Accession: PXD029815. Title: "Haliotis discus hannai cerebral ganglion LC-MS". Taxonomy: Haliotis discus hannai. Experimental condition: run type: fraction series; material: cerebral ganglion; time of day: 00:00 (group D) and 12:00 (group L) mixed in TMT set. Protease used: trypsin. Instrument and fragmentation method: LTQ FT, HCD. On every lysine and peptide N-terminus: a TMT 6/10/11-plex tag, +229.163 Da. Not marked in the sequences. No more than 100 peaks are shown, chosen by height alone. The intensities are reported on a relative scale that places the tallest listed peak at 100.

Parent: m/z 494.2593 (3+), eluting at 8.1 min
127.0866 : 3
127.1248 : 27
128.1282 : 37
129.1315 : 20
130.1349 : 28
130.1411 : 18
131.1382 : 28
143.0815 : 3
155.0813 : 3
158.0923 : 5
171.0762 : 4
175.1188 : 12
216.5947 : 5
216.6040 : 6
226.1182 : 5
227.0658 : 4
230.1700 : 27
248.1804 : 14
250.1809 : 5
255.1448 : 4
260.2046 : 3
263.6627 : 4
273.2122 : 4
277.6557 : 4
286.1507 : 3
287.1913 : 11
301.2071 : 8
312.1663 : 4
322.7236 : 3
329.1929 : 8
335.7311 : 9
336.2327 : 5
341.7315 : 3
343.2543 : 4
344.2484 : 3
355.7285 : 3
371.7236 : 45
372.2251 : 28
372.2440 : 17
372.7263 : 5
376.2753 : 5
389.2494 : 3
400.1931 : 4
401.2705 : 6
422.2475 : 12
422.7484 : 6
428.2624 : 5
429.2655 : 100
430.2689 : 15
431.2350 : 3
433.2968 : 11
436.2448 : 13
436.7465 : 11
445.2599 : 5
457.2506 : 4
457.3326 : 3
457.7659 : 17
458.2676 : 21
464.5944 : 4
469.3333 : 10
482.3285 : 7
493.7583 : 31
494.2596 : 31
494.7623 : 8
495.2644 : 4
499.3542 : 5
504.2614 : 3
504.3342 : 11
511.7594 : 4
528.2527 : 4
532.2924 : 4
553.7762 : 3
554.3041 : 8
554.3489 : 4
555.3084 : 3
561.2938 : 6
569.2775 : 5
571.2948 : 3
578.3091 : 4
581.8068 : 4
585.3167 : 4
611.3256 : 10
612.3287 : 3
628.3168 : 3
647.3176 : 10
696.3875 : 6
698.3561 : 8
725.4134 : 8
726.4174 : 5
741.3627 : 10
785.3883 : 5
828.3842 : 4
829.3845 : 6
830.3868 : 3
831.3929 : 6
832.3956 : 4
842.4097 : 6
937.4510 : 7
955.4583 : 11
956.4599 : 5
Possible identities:
#1 AAGPP[Oxidation]GSSGPQGPR - 0.90
Modified residues: oxidation on P5
Formula: C59[13C]4H102N19[15N]O21
Theoretical neutral mass: 1479.7633 Da
Matched intensity: 50%
Backbone bonds with an ion: 12 of 13
From protein: Type I collagen (A0A3G1ZIU1)
Protein positions: 227-240
Neutral mass: 1479.756 Da
Residues whose order the peaks leave open: G12-P13
Identified fragments: 175.12: y1+, 329.19: y3+, 457.25: y4+, 554.30: y5+, 277.66: y5++, 611.33: y6+, 698.36: y7+, 785.39: y8+, 842.41: y9+, 955.46: y10+, 301.21: b1+, 372.24: b2+, 429.27: b3+, 696.39: b6+, 158.09: y1-NH3+, 255.14: y2-NH3+, 312.17: y3-NH3+, 937.45: y10-H2O+, 273.21: a1+, 344.25: a2+, 401.27: a3+, 494.26: prec+++, 226.12: internal AGP, 230.17: tag ion, 127.12: tag reporter, 128.13: tag reporter, 129.13: tag reporter, 130.13: tag reporter, 130.14: tag reporter, 131.14: tag reporter, 430.27: b3+ 13C, 555.31: y5+ 13C, 612.33: y6+ 13C, 956.46: y10+ 13C